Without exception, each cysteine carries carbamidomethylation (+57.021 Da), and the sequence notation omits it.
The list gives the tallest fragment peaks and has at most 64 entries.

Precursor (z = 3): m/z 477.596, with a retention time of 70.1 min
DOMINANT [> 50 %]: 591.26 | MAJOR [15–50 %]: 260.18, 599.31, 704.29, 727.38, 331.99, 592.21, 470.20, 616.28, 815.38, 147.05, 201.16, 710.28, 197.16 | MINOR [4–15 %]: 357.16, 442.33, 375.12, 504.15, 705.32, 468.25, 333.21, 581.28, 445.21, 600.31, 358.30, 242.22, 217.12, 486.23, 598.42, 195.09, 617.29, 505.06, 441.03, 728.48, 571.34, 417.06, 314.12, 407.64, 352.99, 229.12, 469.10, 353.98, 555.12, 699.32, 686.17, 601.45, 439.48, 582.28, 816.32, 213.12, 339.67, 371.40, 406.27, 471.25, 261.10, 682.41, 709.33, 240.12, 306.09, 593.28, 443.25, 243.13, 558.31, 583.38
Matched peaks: 147.05 y1 +K, 260.18 y2 +L, 375.12 y3 +D, 504.15 y4 +E, 591.26 y5 +S, 704.29 y6 +L, 357.16 b3 +KID, 470.20 b4 +L, 599.31 b5 +E, 727.38 b6 +Q, 486.23 y4-H2O, 815.38 y7-NH3, 581.28 b5-H2O, 709.33 b6-H2O, 710.28 b6-NH3, 242.22 b2 or y2-H2O, 471.25 b4 isotope, 592.21 y5 isotope, 600.31 b5 isotope, 705.32 y6 isotope, 728.48 b6 isotope, 816.32 y7-NH3 isotope
Best candidate: KIDLEQLSEDLK
Posterior probability: 0.99
Mods: none | Formula: C62H107N15O23 | Calculated mass: 1429.7664 Da | Intensity explained: 57% | Bond coverage: 9 of 11 | From protein: DNA-directed RNA polymerase subunit beta' (rpoC, D6GQ34) | Neutral mass: 1429.766 Da | Residues the ladder does not order: K1-D3

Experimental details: Taxonomy: Filifactor alocis. Sample details: material: cells; medium: fastidious anaerobe agar; time: 3 days; extract: tryptic digest (PreOmics iST). Digest: trypsin. The instrument in this experiment was Orbitrap Fusion; ions were fragmented by HCD. Fragment masses are of low resolution, good to about 0.5 m/z.